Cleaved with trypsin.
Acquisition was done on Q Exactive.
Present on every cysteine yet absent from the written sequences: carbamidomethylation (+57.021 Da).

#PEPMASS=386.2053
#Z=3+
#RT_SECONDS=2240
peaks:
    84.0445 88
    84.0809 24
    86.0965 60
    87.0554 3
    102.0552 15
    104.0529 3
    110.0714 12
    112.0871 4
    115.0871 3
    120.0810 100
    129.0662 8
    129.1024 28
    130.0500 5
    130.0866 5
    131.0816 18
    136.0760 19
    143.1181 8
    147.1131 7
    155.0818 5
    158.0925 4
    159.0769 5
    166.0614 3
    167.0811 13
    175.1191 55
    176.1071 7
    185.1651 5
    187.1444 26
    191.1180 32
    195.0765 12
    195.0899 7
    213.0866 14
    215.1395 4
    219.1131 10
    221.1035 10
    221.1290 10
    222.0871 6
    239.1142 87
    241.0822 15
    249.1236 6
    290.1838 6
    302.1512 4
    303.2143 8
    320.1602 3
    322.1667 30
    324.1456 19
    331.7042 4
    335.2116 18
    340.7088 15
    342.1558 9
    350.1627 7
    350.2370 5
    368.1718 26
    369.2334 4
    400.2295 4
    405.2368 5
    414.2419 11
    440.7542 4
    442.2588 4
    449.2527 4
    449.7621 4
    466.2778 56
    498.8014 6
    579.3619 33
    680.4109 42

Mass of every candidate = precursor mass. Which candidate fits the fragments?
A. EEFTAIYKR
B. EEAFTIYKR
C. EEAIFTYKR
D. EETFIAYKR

Select B (EEAFTIYKR). Matching b and y ions: 6 for A, 9 for B, 5 for C and 4 for D.

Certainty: confident, 99%
Ion assignments: 84.0445 is Imm-E-H2O; 84.0809 is Imm-K-NH3; 86.0965 is Imm-L/I; 102.0552 is a1; 112.0871 is Imm-R-NH3; 120.0810 is Imm-F; 136.0760 is Imm-Y; 158.0925 is y1-NH3; 175.1191 is y1; 187.1444 is internal TI-CO; 191.1180 is internal AF-CO; 215.1395 is internal TI; 219.1131 is internal AF; 221.1290 is internal FT-CO; 241.0822 is b2-H2O; 249.1236 is internal FT; 290.1838 is y4^2; 302.1512 is internal AFT-H2O; 303.2143 is y2; 320.1602 is internal AFT; 331.7042 is y5-H2O^2; 340.7088 is y5^2; 405.2368 is y6-H2O^2; 414.2419 is y6^2; 440.7542 is y7-H2O^2; 449.2527 is y3-NH3; 449.7621 is y7^2; 466.2778 is y3; 579.3619 is y4; 680.4109 is y5